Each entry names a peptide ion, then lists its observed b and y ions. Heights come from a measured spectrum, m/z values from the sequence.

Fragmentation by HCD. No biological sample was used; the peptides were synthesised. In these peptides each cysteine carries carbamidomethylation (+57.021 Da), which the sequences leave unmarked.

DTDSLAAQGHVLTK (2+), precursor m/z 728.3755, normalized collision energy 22
147.113 200 y1
217.082 107 b2
248.160 435 y2
332.109 118 b3
361.245 364 y3
419.141 304 b4
460.313 122 y4
532.225 382 b5
562.825 298 y11 2+
597.372 103 y5
603.262 374 b6
620.338 200 y12 2+
654.393 605 y6
670.862 261 y13 2+
674.299 273 b7
782.452 458 y7
853.489 884 y8
924.526 999 y9
1037.610 159 y10
1095.506 234 b11
1208.591 214 b12

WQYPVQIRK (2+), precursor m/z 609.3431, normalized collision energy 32
147.113 43 y1
303.214 38 y2
315.145 648 b2
370.742 94 y6 2+
416.298 19 y3
452.274 140 y7 2+
478.208 94 b3
516.303 23 y8 2+
544.357 65 y4
643.425 56 y5
740.478 999 y6
903.541 921 y7
1031.600 96 y8

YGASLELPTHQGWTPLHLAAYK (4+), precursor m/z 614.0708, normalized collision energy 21
221.092 342 b2
292.129 182 b3
379.161 40 b4
456.769 70 y8 2+
492.245 85 b5
507.293 35 y9 2+
507.937 23 y13 3+
573.970 305 y15 3+
599.299 38 b11 2+
611.665 332 y16 3+
628.843 65 y11 2+
630.316 26 b17 3+
654.679 509 y17 3+
692.374 499 y18 3+
715.369 85 b20 3+
721.385 999 y19 3+
745.064 770 y20 3+
764.071 758 y21 3+
771.373 37 b14 2+
819.899 30 b15 2+
860.452 229 y15 2+
912.530 38 y8
916.994 80 y16 2+
981.515 114 y17 2+
1081.573 31 y19 2+

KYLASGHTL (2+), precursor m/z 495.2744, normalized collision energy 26
132.102 26 y1
233.150 469 y2
292.166 287 b2
370.208 99 y3
379.203 439 b7 2+
405.250 168 b3
427.230 82 y4
429.727 880 b8 2+
476.287 96 b4
514.262 275 y5
563.319 27 b5
585.299 532 y6
620.340 77 b6
698.383 999 y7
757.399 466 b7
858.447 16 b8
861.446 942 y8

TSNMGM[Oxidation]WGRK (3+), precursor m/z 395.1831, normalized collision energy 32
147.113 999 y1
189.087 249 b2
273.661 52 y4 2+
347.179 123 y5 2+
360.235 464 y3
375.689 331 y6 2+
441.210 347 y7 2+
498.231 100 y8 2+
541.747 102 y9 2+
546.315 815 y4
693.350 150 y5
750.372 635 y6
881.412 125 y7

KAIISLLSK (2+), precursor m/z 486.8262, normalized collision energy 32
147.113 338 y1
200.139 207 b2
234.145 697 y2
313.223 220 b3
347.229 323 y3
387.260 12 y7 2+
413.773 15 b8 2+
426.307 132 b4
460.313 160 y4
513.340 102 b5
547.345 574 y5
626.424 275 b6
660.429 705 y6
739.508 142 b7
773.513 905 y7
826.540 85 b8
844.550 999 y8

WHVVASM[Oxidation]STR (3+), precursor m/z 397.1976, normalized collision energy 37
175.119 587 y1
276.167 231 y2
324.146 999 b2
363.199 752 y3
423.214 704 b3
510.234 77 y4
522.282 116 b4
593.319 51 b5
597.266 49 y5

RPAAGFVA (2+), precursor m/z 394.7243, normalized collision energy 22
189.123 95 y2
227.132 3 b5 2+
254.161 3 b2
300.666 99 b6 2+
325.198 3 b3
350.200 97 b7 2+
396.235 7 b4
453.257 80 b5
600.325 999 b6
699.394 269 b7